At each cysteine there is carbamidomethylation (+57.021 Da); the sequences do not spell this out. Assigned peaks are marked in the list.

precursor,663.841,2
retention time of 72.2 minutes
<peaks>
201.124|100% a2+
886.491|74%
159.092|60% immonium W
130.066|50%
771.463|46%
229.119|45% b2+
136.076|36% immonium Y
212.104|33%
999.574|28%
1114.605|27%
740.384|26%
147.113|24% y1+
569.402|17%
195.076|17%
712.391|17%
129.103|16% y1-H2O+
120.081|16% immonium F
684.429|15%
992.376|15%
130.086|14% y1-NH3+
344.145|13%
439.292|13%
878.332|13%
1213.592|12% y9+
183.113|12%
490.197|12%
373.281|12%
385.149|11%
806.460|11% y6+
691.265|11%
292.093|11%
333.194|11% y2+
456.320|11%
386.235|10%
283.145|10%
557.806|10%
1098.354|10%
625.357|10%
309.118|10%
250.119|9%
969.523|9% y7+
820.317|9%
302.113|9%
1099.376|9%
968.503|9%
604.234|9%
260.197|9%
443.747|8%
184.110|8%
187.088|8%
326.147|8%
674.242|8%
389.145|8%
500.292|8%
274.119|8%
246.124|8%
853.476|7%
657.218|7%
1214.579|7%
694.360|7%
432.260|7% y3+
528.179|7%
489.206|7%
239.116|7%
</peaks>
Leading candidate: IDEYFNIVWK - very high
PTMs: none
Chemical formula: C65H91N13O17
Calculated mass: 1325.6656 Da
Share of listed intensity explained: 33%
Bond coverage: 7 of 9
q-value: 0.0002
From protein: Sucrase-isomaltase, intestinal (si, A0AC58HWA7)
Organism: Danio rerio
Measured neutral mass: 1325.667 Da

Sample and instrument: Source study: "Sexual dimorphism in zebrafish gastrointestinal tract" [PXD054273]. Sample: Danio rerio. Sample conditions: material: gastrointestinal tract. Digested with trypsin. Instrument and fragmentation method: Q Exactive HF, HCD.